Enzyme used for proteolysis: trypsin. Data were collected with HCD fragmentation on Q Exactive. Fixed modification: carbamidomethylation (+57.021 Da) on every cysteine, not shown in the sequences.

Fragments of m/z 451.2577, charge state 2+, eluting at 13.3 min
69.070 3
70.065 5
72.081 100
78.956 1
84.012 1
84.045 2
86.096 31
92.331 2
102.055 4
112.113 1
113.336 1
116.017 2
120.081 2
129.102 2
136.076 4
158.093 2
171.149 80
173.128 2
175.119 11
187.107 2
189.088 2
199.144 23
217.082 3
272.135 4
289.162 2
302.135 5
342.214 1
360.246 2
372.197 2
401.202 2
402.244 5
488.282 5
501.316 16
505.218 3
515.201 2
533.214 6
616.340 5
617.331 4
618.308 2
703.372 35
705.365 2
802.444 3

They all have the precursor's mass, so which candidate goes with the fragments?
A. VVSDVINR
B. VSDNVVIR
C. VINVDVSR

Answer: A (VVSDVINR).

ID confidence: very strong
Fragment ions: 175.119 = y1, 289.162 = y2, 402.244 = y3, 501.316 = y4, 616.340 = y5, 703.372 = y6, 802.444 = y7, 199.144 = b2, 401.202 = b4, 158.093 = y1-NH3, 272.135 = y2-NH3, 171.149 = a2, 187.107 = internal VS, 302.135 = internal VSD, 72.081 = immonium V, 86.096 = immonium L/I